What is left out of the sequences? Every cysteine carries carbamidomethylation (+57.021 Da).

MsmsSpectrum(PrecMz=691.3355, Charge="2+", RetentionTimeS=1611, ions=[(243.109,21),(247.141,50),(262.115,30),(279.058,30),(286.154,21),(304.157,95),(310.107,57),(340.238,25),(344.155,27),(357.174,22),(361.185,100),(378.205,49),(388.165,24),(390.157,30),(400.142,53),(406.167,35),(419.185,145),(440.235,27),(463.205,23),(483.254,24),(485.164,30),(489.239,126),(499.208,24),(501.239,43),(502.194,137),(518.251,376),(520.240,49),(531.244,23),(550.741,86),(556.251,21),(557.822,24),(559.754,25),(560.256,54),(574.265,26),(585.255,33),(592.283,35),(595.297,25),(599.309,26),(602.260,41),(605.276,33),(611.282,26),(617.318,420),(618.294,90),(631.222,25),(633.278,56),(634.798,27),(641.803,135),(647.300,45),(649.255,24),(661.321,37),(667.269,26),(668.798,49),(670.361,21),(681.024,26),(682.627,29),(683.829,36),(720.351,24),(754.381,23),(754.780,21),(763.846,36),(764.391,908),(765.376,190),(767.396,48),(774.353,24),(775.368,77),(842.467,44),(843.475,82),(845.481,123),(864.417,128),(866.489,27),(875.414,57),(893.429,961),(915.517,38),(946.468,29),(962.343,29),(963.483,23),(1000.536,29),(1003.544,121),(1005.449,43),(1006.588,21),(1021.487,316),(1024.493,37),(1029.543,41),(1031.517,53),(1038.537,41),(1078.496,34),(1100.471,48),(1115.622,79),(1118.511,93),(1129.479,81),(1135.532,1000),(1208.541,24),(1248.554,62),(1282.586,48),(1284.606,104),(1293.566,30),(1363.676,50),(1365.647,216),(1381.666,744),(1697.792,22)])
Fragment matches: y2 (304.16); y3 (419.19); y4 (518.25); y5 (617.32); y6 (764.39); y7 (893.43); y8 (1021.49); y9 (1135.53); y10 (1282.59); y10++ (641.80); b2 (247.14); b3 (361.19); b4 (489.24); b5 (618.29); b7 (864.42); b8 (963.48); b9 (1078.50); y2-H2O (286.15); y5-H2O (599.31); y7-H2O (875.41); y9-NH3 (1118.51); y9-NH3++ (559.75); y10-NH3++ (633.28); b3-NH3 (344.16); b8-NH3 (946.47); prec (1381.67); NQ internal (243.11); FN internal (262.12)
Candidates, best first:
1. VFNQEFVVDER (0.99)
PTMs: none | Chemical formula: C62H92N16O20 | Explained intensity: 65% | Backbone bonds with an ion: 9 of 10 | Taxon: Periconia digitata

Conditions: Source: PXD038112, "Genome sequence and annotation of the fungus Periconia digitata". Species: Periconia digitata. The sample: strain: Y3 (CNCM I-4278); material: mycelium. The peptides come from proteins digested with trypsin. What were the spectra measured on? timsTOF Pro.